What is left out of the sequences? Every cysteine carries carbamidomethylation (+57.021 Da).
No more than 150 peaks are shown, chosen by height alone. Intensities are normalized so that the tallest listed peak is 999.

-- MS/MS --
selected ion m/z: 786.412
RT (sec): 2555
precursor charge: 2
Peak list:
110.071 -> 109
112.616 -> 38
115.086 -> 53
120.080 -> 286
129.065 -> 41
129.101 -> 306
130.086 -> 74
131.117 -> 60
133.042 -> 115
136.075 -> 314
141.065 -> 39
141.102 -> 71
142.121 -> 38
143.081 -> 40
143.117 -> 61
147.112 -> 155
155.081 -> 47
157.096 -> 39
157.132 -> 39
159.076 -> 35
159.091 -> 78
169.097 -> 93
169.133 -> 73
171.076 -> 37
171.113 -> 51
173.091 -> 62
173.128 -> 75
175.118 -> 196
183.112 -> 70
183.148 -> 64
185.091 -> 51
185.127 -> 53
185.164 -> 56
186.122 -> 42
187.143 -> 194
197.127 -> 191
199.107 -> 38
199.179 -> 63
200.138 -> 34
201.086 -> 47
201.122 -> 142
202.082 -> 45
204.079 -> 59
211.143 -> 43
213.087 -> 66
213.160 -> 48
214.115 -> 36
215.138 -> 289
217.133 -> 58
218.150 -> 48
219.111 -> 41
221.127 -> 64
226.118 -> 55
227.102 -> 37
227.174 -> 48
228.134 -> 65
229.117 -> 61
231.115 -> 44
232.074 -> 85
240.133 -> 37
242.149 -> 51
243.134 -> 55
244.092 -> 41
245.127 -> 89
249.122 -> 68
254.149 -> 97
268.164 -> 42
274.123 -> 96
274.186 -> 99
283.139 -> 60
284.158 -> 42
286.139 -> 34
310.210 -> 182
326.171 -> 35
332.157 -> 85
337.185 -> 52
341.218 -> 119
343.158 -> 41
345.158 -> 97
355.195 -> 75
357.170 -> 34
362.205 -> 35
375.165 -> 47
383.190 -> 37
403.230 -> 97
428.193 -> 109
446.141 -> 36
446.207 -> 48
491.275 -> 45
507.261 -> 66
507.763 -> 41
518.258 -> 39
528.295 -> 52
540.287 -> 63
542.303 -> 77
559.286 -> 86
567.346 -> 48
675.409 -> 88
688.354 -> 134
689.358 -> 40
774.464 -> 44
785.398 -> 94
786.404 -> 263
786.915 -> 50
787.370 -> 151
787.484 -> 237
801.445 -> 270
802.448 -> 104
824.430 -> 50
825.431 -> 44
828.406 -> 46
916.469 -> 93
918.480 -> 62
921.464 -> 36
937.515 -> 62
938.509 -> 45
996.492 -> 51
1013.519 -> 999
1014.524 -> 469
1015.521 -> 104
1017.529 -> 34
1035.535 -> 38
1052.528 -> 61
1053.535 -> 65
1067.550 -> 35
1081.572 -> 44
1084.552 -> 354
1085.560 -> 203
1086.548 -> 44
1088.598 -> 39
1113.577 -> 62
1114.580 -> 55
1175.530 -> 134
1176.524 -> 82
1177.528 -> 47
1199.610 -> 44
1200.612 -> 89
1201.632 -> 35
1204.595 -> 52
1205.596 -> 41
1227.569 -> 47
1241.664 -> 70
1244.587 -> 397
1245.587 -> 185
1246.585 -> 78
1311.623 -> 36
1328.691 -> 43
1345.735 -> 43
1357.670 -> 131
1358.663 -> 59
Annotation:
133.042,C(cam) immonium
175.118,y1+
187.143,a2+
197.127,b2-H2O+
215.138,b2+
274.186,y2+
286.139,internal DLG
310.210,b3-H2O+
326.171,internal PDL
345.158,internal ICA
375.165,internal TIC
383.190,internal PDLG
403.230,y3+
446.207,internal TICA
507.261,y9++
507.763,y9++ isotope
518.258,y4+
559.286,b5+
688.354,y6+
689.358,y6+ isotope
786.404,parent++
801.445,y7+
802.448,y7+ isotope
916.469,y8+
996.492,y9-NH3+
1013.519,y9+
1014.524,y9+ isotope
1015.521,y9+ 2nd isotope
1084.552,y10+
1085.560,y10+ isotope
1227.569,y11-NH3+
1244.587,y11+
1245.587,y11+ isotope
1246.585,y11+ 2nd isotope
1357.670,y12+
1358.663,y12+ isotope
Best match: LTICAPDLGLDEVR, secure
PTMs: only the fixed ones
Chemical formula: C67H114N18O23S
Order taken from the database: L1-T2, G9-L10

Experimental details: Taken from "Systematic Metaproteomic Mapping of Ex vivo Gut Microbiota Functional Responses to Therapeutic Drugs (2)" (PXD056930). Sample conditions: organism: human gut metagenome; material: feces (ex vivo cultured gut microbiota). The peptides come from proteins digested with trypsin. Peptides were fragmented with HCD and the spectra were recorded on Orbitrap Exploris 480.